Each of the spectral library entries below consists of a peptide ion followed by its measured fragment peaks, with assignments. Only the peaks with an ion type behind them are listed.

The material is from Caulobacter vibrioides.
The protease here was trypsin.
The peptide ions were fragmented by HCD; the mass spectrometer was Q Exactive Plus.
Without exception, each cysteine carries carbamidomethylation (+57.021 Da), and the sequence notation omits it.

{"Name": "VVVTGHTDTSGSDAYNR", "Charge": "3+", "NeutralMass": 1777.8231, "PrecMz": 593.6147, "mass": [171.15,175.12,199.14,296.13,395.20,523.26,638.29,653.28,781.84,790.84,970.42,1085.45,1186.49], "intensity": [100,11,63,8,9,30,9,8,26,23,10,10,26], "ann": ["a2","y1","b2","int TGH","int VTGH","y4","y5","y12-H2O(2+)","y15-H2O(2+)","y15(2+)","y9","y10","y11"]}
Match probability: 99%

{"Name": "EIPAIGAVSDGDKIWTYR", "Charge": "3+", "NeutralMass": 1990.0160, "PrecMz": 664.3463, "mass": [141.10,157.13,169.10,171.11,175.12,185.13,215.14,225.12,228.13,242.15,243.13,282.18,313.19,322.18,338.18,339.20,341.22,393.21,410.24,433.75,439.23,509.30,519.77,583.64,620.80,625.31,670.33,705.85,706.36,734.36,738.39,782.40,790.91,826.42,865.94,866.49,874.95,875.45,1038.53,1153.56,1240.59,1339.66,1410.71,1467.72], "intensity": [46,6,87,7,10,2,100,7,8,14,9,16,7,11,5,5,2,2,16,2,11,7,7,19,20,30,14,10,12,66,18,2,56,18,6,14,20,24,18,11,38,10,5,14], "ann": ["int PA-CO","int AI-CO","int PA","int IG","y1","int AI","a2","b2-H2O","int GAV","int AIG","b2","int IPA","int AIGA","b3-H2O","y2","int PAIG","int IGAV","b4-H2O","int PAIGA","y6(2+)","y3","int PAIGAV","y8(2+)","y16(3+)","y10(2+)","y4","y11(2+)","y12(2+)","y12(2+) iso1","y13(2+)","y5","y14-NH3(2+)","y14(2+)","y15(2+)","y16-H2O(2+)","y6","y16(2+)","y16(2+) iso1","y8","y9","y10","y11","y12","y13"]}
Match probability: 99%